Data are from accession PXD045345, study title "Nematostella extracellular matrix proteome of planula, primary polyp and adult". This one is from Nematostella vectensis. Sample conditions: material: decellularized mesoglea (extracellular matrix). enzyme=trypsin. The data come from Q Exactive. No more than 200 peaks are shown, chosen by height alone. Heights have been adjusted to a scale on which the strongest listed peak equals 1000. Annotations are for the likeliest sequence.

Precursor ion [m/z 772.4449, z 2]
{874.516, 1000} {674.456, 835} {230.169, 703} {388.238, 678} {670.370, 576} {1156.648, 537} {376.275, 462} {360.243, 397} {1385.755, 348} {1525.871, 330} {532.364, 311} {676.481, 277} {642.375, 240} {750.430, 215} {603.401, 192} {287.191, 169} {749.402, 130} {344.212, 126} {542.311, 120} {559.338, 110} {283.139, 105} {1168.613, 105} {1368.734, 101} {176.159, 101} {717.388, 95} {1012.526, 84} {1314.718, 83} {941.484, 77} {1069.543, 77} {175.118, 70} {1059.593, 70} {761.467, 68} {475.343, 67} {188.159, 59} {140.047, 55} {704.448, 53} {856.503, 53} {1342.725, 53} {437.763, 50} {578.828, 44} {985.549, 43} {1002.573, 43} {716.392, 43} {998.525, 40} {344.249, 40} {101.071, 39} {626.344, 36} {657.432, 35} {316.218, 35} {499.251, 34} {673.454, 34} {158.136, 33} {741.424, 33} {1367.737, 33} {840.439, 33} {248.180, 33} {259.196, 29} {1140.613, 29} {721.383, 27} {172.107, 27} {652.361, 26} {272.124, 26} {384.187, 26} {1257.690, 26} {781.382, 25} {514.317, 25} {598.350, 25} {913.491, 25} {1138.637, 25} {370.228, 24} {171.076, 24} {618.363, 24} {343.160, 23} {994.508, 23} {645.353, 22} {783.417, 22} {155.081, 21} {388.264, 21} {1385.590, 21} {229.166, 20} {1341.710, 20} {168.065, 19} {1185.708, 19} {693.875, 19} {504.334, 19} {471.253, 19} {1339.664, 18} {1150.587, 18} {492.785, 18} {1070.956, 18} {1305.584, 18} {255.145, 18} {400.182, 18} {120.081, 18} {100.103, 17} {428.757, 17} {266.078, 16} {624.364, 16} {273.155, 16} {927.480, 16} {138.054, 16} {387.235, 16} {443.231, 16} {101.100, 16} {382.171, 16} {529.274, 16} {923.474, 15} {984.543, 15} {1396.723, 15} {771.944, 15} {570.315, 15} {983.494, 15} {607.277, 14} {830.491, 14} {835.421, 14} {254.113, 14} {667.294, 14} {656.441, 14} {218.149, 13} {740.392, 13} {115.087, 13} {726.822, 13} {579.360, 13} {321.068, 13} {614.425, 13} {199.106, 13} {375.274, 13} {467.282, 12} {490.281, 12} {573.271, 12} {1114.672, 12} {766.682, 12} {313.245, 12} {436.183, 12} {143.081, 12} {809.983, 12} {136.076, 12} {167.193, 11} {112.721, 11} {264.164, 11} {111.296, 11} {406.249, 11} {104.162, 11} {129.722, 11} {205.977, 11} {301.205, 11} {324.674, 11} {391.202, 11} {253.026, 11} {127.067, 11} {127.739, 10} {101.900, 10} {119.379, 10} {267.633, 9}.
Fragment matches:
m/z 101.07: immonium Q
m/z 143.08: internal P[Oxidation]G-CO
m/z 155.08: internal PG
m/z 171.08: internal P[Oxidation]G
m/z 199.11: internal TP
m/z 230.17: tag ion
m/z 254.11: internal P[Oxidation]GT-H2O
m/z 259.20: a1
m/z 272.12: internal P[Oxidation]GT
m/z 283.14: internal PGQ
m/z 287.19: b1
m/z 343.16: internal P[Oxidation]GTA
m/z 360.24: a2
m/z 370.23: b2-H2O
m/z 376.28: y1
m/z 384.19: internal TPGQ
m/z 388.24: b2
m/z 400.18: internal QP[Oxidation]GT
m/z 428.76: y7-H2O++
m/z 437.76: y7++
m/z 467.28: b3-H2O
m/z 475.34: y2
m/z 492.79: y8-H2O++
m/z 499.25: internal P[Oxidation]GTAGV
m/z 514.32: a4
m/z 532.36: y3
m/z 542.31: b4
m/z 570.32: y10-NH3++
m/z 578.83: y10++
m/z 603.40: y4
m/z 642.38: a5
m/z 652.36: b5-H2O
m/z 670.37: b5
m/z 704.45: y5
m/z 761.47: y6
m/z 783.42: b6
m/z 840.44: b7
m/z 856.50: y7-H2O
m/z 874.52: y7
m/z 913.49: a8
m/z 923.47: b8-H2O
m/z 941.48: b8
m/z 985.55: y8-NH3
m/z 994.51: b9-H2O
m/z 1002.57: y8
m/z 1012.53: b9
m/z 1059.59: y9
m/z 1069.54: b10
m/z 1138.64: y10-H2O
m/z 1140.61: a11
m/z 1156.65: y10
m/z 1168.61: b11
m/z 1257.69: y11
Peptide candidates:
  [TMT6plex]-GTPGQP[Oxidation]GTAGVK[TMT6plex] [90%]
Modified residues: a TMT 6/10/11-plex tag on the N-terminus, oxidation on P6 and a TMT 6/10/11-plex tag on K12
Mass error: -1.2 ppm
Matched intensity: 61%
Backbone bonds with an ion: 11 of 11
Source protein: Fibrillar collagen NC1 domain-containing protein (NEMVEDRAFT_v1g205652, A7S288)
Location: 931-942
Protein's organism: Nematostella vectensis
Measured neutral mass: 1542.875 Da
Order not shown by the fragments: none